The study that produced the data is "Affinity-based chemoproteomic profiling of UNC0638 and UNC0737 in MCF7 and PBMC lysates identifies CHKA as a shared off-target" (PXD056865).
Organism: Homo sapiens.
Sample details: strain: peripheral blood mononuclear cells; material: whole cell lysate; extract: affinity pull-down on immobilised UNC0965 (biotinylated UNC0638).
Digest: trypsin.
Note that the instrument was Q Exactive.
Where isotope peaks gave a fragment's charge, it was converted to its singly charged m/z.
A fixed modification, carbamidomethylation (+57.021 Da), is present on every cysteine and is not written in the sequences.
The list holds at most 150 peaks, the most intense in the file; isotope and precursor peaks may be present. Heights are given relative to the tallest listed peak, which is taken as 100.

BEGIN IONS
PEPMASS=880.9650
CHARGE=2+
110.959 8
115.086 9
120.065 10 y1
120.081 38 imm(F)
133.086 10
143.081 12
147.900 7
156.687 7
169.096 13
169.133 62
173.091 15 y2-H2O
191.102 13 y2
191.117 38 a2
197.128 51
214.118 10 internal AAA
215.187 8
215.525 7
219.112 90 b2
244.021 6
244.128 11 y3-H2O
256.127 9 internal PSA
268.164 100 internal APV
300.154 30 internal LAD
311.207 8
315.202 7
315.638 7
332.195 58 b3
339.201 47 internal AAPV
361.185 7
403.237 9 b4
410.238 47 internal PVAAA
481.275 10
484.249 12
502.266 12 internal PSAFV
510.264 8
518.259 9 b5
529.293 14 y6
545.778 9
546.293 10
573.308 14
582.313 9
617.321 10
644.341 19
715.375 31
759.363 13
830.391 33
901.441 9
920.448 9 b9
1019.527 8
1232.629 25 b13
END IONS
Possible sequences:
#1 AFLADPSAFVAAAPVAAAT (confidence 0.99)
Modified residues: none
Monoisotopic mass: 1759.9145 Da
Share of listed intensity explained: 58%
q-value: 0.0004
Protein match: Large ribosomal subunit protein uL10 (RPLP0, P05388)
Residues: 267-285
Species: Homo sapiens
Neutral mass: 1759.915 Da
Cleavage: one end was not made by the enzyme
Order not shown by the fragments: A1-F2, P6-F9, V10-A13, P14-A17